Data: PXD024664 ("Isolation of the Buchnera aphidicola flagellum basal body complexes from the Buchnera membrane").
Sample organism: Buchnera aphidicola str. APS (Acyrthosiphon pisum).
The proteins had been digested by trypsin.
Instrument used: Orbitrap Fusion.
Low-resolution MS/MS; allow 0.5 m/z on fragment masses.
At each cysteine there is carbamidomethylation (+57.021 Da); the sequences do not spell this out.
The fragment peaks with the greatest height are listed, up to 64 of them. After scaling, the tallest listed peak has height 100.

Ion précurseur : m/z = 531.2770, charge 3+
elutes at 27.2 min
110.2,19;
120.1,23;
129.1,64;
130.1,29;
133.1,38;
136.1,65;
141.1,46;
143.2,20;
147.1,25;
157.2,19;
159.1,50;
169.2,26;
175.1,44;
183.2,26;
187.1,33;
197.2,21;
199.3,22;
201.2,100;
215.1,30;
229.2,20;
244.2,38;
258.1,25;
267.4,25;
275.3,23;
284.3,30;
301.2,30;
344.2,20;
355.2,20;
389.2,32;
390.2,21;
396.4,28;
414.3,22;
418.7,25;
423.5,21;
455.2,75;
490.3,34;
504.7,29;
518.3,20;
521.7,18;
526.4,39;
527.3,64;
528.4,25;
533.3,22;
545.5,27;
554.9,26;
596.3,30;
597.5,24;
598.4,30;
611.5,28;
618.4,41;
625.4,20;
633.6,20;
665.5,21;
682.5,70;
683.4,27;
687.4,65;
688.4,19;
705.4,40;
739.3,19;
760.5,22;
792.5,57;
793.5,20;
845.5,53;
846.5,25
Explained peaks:
147.1: y1 +K
275.3: y2 +K
705.4: y6
792.5: y7 +S
533.3: y9²⁺ +CI
301.2: b2 +HY
414.3: b3 +L
527.3: b4 +L
687.4: b5 +C
545.5: b9²⁺
110.2: Imm-H
136.1: Imm-Y
528.4: b4+i
688.4: b5+i
793.5: y7+i
Peptide candidates:
* HYLLCISDSIDKK [99%]
Backbone bonds with an ion: 9 of 12
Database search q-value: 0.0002